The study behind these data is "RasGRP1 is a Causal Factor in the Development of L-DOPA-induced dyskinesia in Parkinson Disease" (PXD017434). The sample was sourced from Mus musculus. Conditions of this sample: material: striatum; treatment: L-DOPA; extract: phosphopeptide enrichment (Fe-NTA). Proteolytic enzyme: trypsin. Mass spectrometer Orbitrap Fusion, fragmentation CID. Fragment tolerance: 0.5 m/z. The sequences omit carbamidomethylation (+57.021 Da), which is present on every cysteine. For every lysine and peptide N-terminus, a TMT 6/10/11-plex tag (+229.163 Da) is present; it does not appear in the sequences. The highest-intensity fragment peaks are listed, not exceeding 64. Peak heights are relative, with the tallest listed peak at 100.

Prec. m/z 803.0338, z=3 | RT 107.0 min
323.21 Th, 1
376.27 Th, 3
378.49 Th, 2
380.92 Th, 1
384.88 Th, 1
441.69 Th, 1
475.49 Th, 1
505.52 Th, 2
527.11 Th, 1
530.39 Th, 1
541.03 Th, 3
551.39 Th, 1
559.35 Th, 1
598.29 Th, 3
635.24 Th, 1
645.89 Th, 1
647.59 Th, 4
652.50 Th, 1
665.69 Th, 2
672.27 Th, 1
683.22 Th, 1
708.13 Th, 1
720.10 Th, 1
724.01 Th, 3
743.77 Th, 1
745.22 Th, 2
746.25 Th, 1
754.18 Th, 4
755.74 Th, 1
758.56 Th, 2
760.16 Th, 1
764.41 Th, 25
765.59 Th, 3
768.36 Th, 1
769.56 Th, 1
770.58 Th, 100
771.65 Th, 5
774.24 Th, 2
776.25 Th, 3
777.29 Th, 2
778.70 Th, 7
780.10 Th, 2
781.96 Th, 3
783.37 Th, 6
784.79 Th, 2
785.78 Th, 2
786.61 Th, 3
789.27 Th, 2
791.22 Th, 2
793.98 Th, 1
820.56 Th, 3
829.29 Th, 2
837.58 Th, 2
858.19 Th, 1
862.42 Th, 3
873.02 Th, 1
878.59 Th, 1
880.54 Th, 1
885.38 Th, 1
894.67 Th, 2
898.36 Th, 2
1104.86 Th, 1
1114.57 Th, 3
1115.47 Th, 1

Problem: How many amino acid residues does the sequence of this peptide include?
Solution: A total of 17 residues.

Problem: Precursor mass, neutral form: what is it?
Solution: It is 2406.080 Da, since (m/z − 1.00728) × 3 gives that value.

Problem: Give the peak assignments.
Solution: {"parent-H3PO4+++": 770.58, "b10++": 647.59, "b10-H3PO4++": 598.29, "b9-H3PO4++": 541.03, "y7": 1114.57, "y12++": 820.56, "y1": 376.27, "y5": 898.36, "y7 iso1": 1115.47}

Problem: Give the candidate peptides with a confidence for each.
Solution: REGPVGGES[+79.9663]DSEDMFEK, probability 98%

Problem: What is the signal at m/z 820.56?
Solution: At m/z 820.56: y12++, corresponding to the last 12 residues (GGESDSEDMFEK), charge 2+.

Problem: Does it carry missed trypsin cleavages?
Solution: 1 missed, following R1.

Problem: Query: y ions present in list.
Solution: y1, y5, y7 and y12.

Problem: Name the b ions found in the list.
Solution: b10.